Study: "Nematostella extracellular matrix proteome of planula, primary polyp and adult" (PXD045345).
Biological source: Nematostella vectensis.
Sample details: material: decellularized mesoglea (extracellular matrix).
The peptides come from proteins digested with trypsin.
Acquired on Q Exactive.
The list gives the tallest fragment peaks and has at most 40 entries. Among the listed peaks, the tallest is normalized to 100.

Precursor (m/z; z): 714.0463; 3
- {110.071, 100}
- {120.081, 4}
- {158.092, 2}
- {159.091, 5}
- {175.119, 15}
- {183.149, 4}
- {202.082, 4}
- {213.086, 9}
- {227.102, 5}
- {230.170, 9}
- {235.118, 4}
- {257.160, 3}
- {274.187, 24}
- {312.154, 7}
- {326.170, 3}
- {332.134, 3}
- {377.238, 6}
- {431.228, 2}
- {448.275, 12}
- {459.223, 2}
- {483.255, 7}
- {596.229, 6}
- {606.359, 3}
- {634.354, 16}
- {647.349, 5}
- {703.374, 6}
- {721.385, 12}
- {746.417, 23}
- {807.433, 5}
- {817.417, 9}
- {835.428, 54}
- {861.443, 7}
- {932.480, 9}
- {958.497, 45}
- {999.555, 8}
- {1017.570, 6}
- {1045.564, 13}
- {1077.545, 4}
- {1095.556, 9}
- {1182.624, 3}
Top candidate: [TMT6plex]-FAWSNPLHPDVFPEVR (almost certain)
Modified residues: a TMT 6/10/11-plex tag on the N-terminus
Chemical formula: C99[13C]4H147N24[15N]O25
Monoisotopic mass: 2139.1104 Da
Intensity explained: 96%
Backbone bonds with an ion: 13 of 15
Source protein: sphinganine-1-phosphate aldolase (NEMVEDRAFT_v1g159899, A7RKY4)
Protein's organism: Nematostella vectensis
Order not fixed by the main ion series: F12-E14
Explained peaks: imm. H 110.07; b(5) 835.43; y(8) 958.50; y(2) 274.19; y(6) 746.42; b(3) 634.35; y(1) 175.12; b(7) 1045.56; b(4) 721.39; b(2) 448.28; cleaved tag 230.17; b(6) 932.48; y(9) 1095.56; int. PD 213.09; b(5)-18 817.42; y(4)-17 483.26; int. PDV 312.15; y(7) 861.44; b(4)-18 703.37; a(7) 1017.57; b(1) 377.24; a(5) 807.43; int. PE 227.10; y(5) 647.35; imm. W 159.09; int. HP 235.12; imm. F 120.08; y(9)-18 1077.55; int. SN 202.08; a(3) 606.36; int. PEV 326.17; y(2)-17 257.16; b(8) 1182.62; int. PDVF 459.22; y(1)-17 158.09; y(7)(2+) 431.23